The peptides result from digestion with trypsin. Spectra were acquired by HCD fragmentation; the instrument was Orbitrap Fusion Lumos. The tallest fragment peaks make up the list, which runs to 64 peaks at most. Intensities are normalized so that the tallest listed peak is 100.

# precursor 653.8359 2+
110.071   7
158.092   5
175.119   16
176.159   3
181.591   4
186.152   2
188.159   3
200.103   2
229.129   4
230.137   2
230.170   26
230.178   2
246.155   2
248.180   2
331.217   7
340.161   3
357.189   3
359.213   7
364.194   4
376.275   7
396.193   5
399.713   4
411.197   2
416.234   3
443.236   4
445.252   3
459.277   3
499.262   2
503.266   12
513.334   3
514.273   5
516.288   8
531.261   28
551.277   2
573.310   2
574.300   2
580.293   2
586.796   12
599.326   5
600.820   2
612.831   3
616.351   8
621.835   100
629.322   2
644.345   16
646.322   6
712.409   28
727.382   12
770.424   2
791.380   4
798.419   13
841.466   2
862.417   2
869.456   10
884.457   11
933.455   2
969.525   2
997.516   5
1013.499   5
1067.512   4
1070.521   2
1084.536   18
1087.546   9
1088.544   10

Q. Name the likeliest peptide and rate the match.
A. [TMT6plex]-EGDLM[Oxidation]AAQAR
ID confidence: 99%

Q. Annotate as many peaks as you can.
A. 621.84: precursor-CH4SO²⁺ | 712.41: y7-CH4SO | 531.26: b3 | 230.17: cleaved tag | 175.12: y1 | 644.35: b4 | 798.42: b6-CH4SO | 727.38: b5-CH4SO | 503.27: a3 | 884.46: y9-CH4SO | 869.46: b7-CH4SO | 516.29: y5 | 616.35: a4 | 359.21: b1 | 331.22: a1 | 599.33: y6-CH4SO | 997.52: b8-CH4SO | 158.09: y1-NH3 | 791.38: b5 | 229.13: y2-NH3 | 416.23: b2 | 445.25: y4 | 357.19: y3-NH3 | 862.42: b6 | 499.26: y5-NH3 | 933.46: b7 | 246.16: y2

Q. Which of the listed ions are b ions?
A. b1, b2, b3, b4, b5, b6 and b7.